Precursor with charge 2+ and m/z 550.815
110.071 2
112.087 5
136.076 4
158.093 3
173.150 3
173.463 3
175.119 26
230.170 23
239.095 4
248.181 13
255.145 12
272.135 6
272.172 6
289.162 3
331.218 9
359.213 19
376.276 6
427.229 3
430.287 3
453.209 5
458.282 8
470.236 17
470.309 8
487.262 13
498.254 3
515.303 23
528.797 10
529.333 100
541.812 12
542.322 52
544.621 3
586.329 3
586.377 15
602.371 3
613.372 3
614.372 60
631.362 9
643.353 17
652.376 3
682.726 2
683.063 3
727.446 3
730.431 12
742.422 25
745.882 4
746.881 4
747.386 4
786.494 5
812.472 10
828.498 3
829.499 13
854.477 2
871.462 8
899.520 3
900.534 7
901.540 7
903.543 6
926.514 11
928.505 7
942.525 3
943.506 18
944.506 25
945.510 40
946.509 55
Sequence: (tmt)-EVGVPTNR (99%)
Formula: C44[13C]4H82N13[15N]O15
Calculated mass: 1099.6189 Da
Backbone bonds with an ion: 6 of 7
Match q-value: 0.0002
Source protein: Uncharacterized protein (CTHT_0052510, G0SDP5)
Location: 139-146
Organism: Chaetomium thermophilum
Order taken from the database: P5-T6
Fragment assignments:
112.087  imm R-NH3
158.093  y(1)-NH3
175.119  y(1)
230.170  tag ion
272.135  y(2)-NH3
289.162  y(2)
331.218  a(1)
359.213  b(1)
430.287  a(2)
458.282  b(2)
470.236  y(4)-NH3
487.262  y(4)
515.303  b(3)
541.812  precursor-H2O(2+)
586.329  y(5)
586.377  a(4)
614.372  b(4)
643.353  y(6)
742.422  y(7)
812.472  b(6)
926.514  b(7)

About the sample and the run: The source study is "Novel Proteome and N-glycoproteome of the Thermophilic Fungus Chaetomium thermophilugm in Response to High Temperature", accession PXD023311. Source species: Thermochaetoides thermophila. Experimental condition: strain: CGMCC 3.17990; material: mycelium; medium: CCM medium; time: 3 days growth; temperature: 30, 50 and 55 °C mixed in one TMT set; fraction: 15. Protein cleavage by trypsin. Measured on Q Exactive Plus (HCD).